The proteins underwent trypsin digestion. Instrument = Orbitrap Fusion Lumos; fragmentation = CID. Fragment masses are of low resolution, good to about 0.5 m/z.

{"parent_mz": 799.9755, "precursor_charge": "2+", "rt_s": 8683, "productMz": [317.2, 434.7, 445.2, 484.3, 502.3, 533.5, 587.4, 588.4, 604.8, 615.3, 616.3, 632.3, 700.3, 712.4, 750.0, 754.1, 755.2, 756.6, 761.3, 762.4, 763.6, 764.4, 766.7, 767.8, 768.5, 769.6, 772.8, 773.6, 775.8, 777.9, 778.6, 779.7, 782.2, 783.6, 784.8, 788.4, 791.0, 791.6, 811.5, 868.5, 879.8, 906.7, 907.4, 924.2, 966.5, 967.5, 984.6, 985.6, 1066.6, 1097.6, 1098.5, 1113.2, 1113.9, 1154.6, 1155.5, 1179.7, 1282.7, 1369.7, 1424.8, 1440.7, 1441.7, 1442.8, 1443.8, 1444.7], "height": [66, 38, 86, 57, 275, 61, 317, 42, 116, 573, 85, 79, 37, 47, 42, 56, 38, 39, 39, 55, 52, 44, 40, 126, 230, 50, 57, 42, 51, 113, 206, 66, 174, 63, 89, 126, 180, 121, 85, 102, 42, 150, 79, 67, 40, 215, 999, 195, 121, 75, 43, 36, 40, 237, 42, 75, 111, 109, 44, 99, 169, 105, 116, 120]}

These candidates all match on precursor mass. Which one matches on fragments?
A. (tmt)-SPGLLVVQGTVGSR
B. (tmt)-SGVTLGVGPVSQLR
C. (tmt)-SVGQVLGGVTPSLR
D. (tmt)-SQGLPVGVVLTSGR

(tmt)-SQGLPVGVVLTSGR, choice D. b and y ions with a match: 3 for A, 4 for B, 4 for C and 18 for D.

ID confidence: 99%
Fragment ions:
  984.6 y10
  615.3 b4
  587.4 a4
  502.3 b3
  1154.6 y12
  967.5 b8
  985.6 y10+i
  791.0 precursor-H2O²⁺
  788.4 y8
  1066.6 b9
  1282.7 y13
  868.5 b7
  445.2 b2
  616.3 b4+i
  811.5 b6
  632.3 y6
  1097.6 y11
  1179.7 b10
  317.2 b1
  484.3 b3-H2O
  712.4 b5
  1424.8 b13
  1098.5 y11+i
  1155.5 y12+i
  966.5 y10-H2O